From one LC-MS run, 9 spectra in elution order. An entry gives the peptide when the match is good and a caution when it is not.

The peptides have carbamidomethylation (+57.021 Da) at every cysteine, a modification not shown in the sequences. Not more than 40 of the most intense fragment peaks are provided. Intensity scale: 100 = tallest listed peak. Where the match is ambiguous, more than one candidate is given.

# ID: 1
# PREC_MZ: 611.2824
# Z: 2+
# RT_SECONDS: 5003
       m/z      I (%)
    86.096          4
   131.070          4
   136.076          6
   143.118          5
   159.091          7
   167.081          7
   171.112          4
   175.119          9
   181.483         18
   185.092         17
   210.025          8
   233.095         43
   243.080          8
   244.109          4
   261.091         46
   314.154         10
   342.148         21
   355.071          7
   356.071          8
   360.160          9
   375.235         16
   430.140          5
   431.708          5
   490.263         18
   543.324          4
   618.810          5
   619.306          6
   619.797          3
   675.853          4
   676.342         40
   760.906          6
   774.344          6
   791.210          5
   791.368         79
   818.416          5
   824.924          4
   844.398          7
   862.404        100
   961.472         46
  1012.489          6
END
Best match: EMVAN[Deamidated]WDSLR, probability 99%
Observed mass: 1220.550 Da
Fragment assignments: y1 = 175.119, y3 = 375.235, y4 = 490.263, y5 = 676.342, y6 = 791.368, y7 = 862.404, y7²⁺ = 431.708, y8 = 961.472, b2 = 261.091, b3 = 360.160, y6-NH3 = 774.344, y7-H2O = 844.398, b2-H2O = 243.080, b3-H2O = 342.148, a2 = 233.095, internal-VA-CO = 143.118, internal-VA = 171.112, immonium L/I = 86.096, immonium W = 159.091

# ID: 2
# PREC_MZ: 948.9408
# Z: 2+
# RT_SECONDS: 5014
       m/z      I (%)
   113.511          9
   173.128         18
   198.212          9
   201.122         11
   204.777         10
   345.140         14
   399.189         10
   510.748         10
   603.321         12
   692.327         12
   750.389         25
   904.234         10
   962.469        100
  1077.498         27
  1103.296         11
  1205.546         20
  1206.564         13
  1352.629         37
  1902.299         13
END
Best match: TVSEQFQDPDFGGLSGGR, probability 90%
Observed mass: 1895.867 Da
Cleavage: one end was not made by the enzyme
Fragment assignments: y7 = 603.321, y8 = 750.389, y10 = 962.469, y11 = 1077.498, y12 = 1205.546, y13 = 1352.629, b2 = 201.122, b6 = 692.327, b4-H2O = 399.189, a2 = 173.128, internal-SEQ = 345.140

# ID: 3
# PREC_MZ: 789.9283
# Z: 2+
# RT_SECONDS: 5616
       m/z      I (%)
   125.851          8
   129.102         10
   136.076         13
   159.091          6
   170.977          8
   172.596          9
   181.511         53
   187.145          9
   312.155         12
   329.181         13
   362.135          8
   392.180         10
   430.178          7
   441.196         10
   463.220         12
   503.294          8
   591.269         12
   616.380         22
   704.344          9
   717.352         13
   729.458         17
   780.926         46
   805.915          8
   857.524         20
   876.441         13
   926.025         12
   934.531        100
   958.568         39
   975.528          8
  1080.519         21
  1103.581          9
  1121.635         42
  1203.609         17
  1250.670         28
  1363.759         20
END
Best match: QSLEYTQILQTVR, probability 99%
Observed mass: 1577.842 Da
Cleavage: one end was not made by the enzyme
Fragment assignments: y4 = 503.294, y5 = 616.380, y6 = 729.458, y7 = 857.524, y8 = 958.568, y9 = 1121.635, y10 = 1250.670, y11 = 1363.759, b3 = 329.181, b3-NH3 = 312.155, b4-NH3 = 441.196, prec-H2O²⁺ = 780.926, immonium Y = 136.076

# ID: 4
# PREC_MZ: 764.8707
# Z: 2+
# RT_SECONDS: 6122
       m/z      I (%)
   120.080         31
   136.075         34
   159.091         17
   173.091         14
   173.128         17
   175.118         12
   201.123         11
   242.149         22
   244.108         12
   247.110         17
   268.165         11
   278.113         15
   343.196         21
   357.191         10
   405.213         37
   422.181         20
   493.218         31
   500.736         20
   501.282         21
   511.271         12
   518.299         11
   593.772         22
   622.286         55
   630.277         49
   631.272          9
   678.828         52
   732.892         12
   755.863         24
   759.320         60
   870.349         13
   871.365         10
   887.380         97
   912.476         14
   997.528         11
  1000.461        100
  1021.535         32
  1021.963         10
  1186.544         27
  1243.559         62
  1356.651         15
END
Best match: ATLGWLQEHACSR, probability 99%
Observed mass: 1527.727 Da
Cleavage: one end was not made by the enzyme
Fragment assignments: y1 = 175.118, y3 = 422.181, y4 = 493.218, y5 = 630.277, y6 = 759.320, y7 = 887.380, y8 = 1000.461, y8²⁺ = 500.736, y9 = 1186.544, y9²⁺ = 593.772, y10 = 1243.559, y10²⁺ = 622.286, y11 = 1356.651, y11²⁺ = 678.828, b2 = 173.091, b4 = 343.196, y7-NH3 = 870.349, b3-H2O = 268.165, b5-H2O = 511.271, prec-H2O²⁺ = 755.863, internal-LQ = 242.149, internal-GW = 244.108, internal-LGW = 357.191, immonium W = 159.091

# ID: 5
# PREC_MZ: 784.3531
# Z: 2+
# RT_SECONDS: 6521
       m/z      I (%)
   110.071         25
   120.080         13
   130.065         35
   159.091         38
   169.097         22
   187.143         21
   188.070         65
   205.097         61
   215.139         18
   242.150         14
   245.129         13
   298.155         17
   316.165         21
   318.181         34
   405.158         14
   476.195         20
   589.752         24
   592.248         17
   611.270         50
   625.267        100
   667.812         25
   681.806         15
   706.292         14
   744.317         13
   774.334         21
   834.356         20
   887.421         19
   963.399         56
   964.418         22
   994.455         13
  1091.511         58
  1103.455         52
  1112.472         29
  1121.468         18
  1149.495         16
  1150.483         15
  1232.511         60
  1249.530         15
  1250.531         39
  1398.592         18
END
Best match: HQYYNQEWTLW, probability 99%
Observed mass: 1566.692 Da
Cleavage: one end was not made by the enzyme
Fragment assignments: y1 = 205.097, y2 = 318.181, b4 = 592.248, b5 = 706.292, b6 = 834.356, b7 = 963.399, b8 = 1149.495, b9 = 1250.531, b9-H2O = 1232.511, immonium H = 110.071, immonium W = 159.091

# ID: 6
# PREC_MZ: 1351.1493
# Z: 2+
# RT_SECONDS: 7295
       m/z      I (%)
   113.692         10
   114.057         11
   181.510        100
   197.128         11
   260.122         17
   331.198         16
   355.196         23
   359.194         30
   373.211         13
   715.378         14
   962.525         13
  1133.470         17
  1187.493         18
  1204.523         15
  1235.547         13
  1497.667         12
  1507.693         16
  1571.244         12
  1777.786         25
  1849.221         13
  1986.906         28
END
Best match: ITSAVWGPLGECIIAGHESGELNQY, probability 60%
Observed mass: 2700.284 Da
Fragment assignments: y10 = 1133.470, y11 = 1204.523, y18 = 1986.906, b4 = 373.211, b7 = 715.378, y11-NH3 = 1187.493, y23-NH3²⁺ = 1235.547, b2-H2O = 197.128, b4-H2O = 355.196, internal-TSA = 260.122, internal-TSAV = 359.194

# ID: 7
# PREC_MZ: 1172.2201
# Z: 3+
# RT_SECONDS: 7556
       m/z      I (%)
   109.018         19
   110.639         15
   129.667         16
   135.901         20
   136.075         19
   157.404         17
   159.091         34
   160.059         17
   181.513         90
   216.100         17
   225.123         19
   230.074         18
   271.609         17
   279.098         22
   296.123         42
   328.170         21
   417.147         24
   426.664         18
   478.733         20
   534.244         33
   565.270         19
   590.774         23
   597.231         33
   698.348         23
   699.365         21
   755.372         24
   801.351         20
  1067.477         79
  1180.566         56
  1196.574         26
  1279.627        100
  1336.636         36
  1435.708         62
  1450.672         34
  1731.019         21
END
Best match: IQAEHSESGQLVGVDLNTGEPMVAAEVGVWDNY, probability 90%
Observed mass: 3513.638 Da
Cleavage: one end was not made by the enzyme
Fragment assignments: y2 = 296.123, y4 = 597.231, y13 = 1450.672, b10 = 1067.477, b10²⁺ = 534.244, b11 = 1180.566, b11²⁺ = 590.774, b12 = 1279.627, b13 = 1336.636, b14 = 1435.708, b23²⁺ = 1196.574, y2-NH3 = 279.098, b2-NH3 = 225.123, internal-NT = 216.100, internal-PMV = 328.170, immonium Y = 136.075, immonium W = 159.091

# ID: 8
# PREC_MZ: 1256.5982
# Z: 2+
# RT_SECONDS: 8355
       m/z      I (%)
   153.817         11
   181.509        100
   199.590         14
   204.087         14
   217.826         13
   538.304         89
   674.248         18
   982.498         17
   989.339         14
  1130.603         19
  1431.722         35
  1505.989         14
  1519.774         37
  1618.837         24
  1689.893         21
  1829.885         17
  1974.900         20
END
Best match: TASGMDEMAVEFLHELNVPFFK, probability 60%
Observed mass: 2511.182 Da
Fragment assignments: y4 = 538.304, y9 = 1130.603, y12 = 1519.774, y13 = 1618.837, y14 = 1689.893, b18 = 1974.900, b7-H2O = 674.248

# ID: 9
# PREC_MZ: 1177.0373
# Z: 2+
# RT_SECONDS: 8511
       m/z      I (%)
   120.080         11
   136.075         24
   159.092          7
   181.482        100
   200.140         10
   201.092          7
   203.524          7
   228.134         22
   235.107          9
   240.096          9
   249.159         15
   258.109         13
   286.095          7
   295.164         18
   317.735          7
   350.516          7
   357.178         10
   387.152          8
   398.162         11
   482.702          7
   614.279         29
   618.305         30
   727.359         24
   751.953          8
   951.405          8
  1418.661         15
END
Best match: NLEQEISFDFGPNGEFAYLY, probability 90%
Observed mass: 2352.060 Da
Cleavage: one end was not made by the enzyme
Fragment assignments: y2 = 295.164, b2 = 228.134, b3 = 357.178, b5 = 614.279, b6 = 727.359, a2 = 200.140, internal-EQE = 387.152, immonium F = 120.080, immonium Y = 136.075

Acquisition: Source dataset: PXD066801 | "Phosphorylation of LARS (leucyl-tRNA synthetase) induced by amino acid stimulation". The sample originates from Homo sapiens. Conditions of this sample: strain: HEK293T; material: cells; genotype: overexpression of FLAG-tagged LARS; extract: anti-FLAG affinity purification, in-gel digest of LARS band. Digestion was done with trypsin. The instrument was Orbitrap Eclipse.